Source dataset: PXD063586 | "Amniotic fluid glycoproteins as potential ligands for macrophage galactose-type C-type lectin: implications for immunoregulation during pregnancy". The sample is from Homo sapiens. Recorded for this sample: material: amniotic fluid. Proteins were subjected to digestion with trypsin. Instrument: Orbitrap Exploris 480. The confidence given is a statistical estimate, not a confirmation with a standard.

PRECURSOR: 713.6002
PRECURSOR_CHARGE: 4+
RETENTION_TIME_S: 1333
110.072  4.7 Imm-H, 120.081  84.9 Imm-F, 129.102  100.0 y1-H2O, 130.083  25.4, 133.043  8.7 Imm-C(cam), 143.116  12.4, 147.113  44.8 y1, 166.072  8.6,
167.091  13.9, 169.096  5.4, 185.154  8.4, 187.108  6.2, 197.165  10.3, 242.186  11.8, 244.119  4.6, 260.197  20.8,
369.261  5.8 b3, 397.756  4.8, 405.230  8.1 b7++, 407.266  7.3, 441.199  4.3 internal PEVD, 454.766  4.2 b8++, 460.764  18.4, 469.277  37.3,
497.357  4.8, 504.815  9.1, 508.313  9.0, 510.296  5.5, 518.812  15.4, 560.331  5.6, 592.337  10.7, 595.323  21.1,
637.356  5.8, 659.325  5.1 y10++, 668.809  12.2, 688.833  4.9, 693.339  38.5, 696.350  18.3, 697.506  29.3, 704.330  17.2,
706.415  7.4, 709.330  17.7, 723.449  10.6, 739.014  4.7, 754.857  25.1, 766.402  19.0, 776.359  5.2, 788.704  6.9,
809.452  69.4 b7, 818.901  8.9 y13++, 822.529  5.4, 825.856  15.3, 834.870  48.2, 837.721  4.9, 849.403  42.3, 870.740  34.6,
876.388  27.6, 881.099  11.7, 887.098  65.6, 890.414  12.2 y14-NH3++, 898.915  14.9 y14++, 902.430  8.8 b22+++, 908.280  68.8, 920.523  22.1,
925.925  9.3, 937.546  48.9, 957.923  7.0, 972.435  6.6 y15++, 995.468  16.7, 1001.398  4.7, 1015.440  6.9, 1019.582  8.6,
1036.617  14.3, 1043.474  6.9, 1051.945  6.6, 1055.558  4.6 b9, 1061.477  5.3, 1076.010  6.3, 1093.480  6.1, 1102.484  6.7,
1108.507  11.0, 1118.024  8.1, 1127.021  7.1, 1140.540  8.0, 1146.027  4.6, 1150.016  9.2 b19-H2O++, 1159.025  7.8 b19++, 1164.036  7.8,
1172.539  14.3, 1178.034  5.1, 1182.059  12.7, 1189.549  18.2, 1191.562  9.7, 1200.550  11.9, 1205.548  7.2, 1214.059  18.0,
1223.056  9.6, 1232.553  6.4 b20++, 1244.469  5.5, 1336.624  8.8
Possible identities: {"LVRPEVDVM(ox)C(cam)TAFH(cam)DNEETFLKK": "35%", "LVRPEVDVM(ox)C(cam)TAFHDNEETFLK(cam)K": "15%", "LVRPEVDVM(ox)C(cam)TAFHDNEE(cam)TFLKK": "10%", "LVRPEVDVM(ox)C(cam)TAFHDNE(cam)ETFLKK": "10%"}
Neutral mass: 2850.372 Da